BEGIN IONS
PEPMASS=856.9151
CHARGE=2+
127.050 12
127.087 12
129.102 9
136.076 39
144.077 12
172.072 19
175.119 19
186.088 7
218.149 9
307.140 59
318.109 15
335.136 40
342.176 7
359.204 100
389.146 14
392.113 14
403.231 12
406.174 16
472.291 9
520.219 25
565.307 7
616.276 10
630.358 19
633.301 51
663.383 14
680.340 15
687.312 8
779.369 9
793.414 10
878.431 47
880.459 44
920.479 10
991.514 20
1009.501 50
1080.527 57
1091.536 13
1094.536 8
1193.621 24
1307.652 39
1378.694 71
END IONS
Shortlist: {"[Carbamidomethyl]-NYANLAESYSAIPSR": 0.55, "something unlisted": 0.45}
Identified fragments: 359.204 -> y3+, 1378.694 -> y13+, 307.140 -> a2+, 1080.527 -> y10+, 633.301 -> b5+, 1009.501 -> y9+, 880.459 -> y8+, 335.136 -> b2+, 1307.652 -> y12+, 136.076 -> imm(Y), 520.219 -> b4+, 1193.621 -> y11+, 175.119 -> y1+, 172.072 -> b1+, 630.358 -> y6+, 406.174 -> b3+, 318.109 -> b2-NH3+, 389.146 -> b3-NH3+, 144.077 -> a1+, 616.276 -> b5-NH3+, 793.414 -> y7+, 472.291 -> y4+, 687.312 -> b6-NH3+, 342.176 -> y3-NH3+, 186.088 -> AN internal

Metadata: Sample source (organism): Pseudomonas aeruginosa BWHPSA046. Target proteins of the cyclophostin/cyclipostin analog inhibitor probe CyC32yne were captured from a total lysate of Pseudomonas aeruginosa PAO1 by click-chemistry activity-based protein profiling. Probe-treated lysate was compared with a DMSO control lysate by label-free proteomics. Conditions of this sample: strain: PAO1; material: total cell lysate; extract: streptavidin enrichment of desthiobiotin-clicked proteins. enzyme=trypsin. Measured on Q Exactive Plus. Where isotope peaks gave a fragment's charge, it was converted to its singly charged m/z.